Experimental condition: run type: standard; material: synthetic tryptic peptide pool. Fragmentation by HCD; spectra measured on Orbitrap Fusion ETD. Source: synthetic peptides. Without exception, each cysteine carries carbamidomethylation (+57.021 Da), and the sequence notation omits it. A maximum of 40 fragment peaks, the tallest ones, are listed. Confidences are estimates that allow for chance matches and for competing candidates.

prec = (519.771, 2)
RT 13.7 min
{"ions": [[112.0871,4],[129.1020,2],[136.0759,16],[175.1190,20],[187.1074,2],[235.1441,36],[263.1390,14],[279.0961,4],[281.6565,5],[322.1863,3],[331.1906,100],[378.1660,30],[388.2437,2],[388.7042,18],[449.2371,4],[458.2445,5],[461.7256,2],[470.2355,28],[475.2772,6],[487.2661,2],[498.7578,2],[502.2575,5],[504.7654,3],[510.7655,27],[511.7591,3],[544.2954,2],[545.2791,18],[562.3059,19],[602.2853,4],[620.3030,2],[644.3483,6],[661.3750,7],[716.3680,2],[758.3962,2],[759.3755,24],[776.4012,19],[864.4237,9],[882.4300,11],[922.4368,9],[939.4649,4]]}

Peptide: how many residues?
Its length is 9 residues.

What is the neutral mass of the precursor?
1037.527 Da, which is the difference m/z − 1.00728 multiplied by 2.

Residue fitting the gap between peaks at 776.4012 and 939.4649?
A gap of 163.0637 fits tyrosine (Y), residue mass 163.0633.

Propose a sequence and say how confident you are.
  VYDVSSGRR (high)

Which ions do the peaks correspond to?
- y1, 175.1190
- y3, 388.2437
- y4, 475.2772
- y5, 562.3059
- y5(2+), 281.6565
- y6, 661.3750
- y6(2+), 331.1906
- y7, 776.4012
- y7(2+), 388.7042
- y8, 939.4649
- y8(2+), 470.2355
- b2, 263.1390
- b3, 378.1660
- b8, 864.4237
- y4-NH3, 458.2445
- y5-H2O, 544.2954
- y5-NH3, 545.2791
- y6-NH3, 644.3483
- y6-H2O(2+), 322.1863
- y7-H2O, 758.3962
- y7-NH3, 759.3755
- y8-NH3, 922.4368
- y8-NH3(2+), 461.7256
- a2, 235.1441
- parent-H2O(2+), 510.7655
- int VS, 187.1074
- int YD, 279.0961
- imm(R-NH3), 112.0871
- imm(Y), 136.0759

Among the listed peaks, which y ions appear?
y1, y3, y4, y5, y6, y7 and y8.

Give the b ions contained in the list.
b2, b3 and b8.